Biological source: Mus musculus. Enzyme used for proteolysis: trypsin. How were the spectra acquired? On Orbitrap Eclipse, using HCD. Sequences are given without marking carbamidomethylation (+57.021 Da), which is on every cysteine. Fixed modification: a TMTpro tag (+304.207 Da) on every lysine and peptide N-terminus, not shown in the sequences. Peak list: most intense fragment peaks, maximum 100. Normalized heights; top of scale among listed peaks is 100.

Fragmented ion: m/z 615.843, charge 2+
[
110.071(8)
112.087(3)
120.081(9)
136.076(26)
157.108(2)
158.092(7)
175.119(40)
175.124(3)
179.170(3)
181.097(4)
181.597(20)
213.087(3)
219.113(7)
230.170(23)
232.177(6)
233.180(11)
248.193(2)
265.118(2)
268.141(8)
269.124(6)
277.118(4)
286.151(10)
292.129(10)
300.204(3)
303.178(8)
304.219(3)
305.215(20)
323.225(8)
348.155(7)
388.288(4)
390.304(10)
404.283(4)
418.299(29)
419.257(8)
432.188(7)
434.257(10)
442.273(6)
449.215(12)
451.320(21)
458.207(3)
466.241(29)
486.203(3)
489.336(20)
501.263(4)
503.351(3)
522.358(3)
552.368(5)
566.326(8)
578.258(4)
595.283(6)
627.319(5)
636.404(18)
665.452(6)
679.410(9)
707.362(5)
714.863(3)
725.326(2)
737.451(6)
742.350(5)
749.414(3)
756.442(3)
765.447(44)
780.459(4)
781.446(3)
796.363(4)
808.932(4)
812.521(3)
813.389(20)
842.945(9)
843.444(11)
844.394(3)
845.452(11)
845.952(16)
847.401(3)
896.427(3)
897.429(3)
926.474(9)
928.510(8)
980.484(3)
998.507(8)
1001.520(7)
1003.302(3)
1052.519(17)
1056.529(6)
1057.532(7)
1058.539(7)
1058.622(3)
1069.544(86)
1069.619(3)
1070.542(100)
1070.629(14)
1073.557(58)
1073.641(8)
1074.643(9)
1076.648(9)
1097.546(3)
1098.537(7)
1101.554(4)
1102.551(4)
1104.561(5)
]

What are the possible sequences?
LAFEYQR
ID confidence: 0.99
Other possibilities: none

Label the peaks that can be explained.
112.087: R-NH3 immonium | 120.081: F immonium | 136.076: Y immonium | 157.108: y1-H2O | 158.092: y1-NH3 | 175.119: y1 | 286.151: y2-NH3 | 303.178: y2 | 305.215: tag ion | 348.155: internal AFE | 390.304: a1 | 418.299: b1 | 449.215: y3-NH3 | 466.241: y3 | 489.336: b2 | 578.258: y4-NH3 | 595.283: y4 | 636.404: b3 | 725.326: y5-NH3 | 737.451: a4 | 742.350: y5 | 765.447: b4 | 796.363: y6-NH3 | 813.389: y6 | 928.510: b5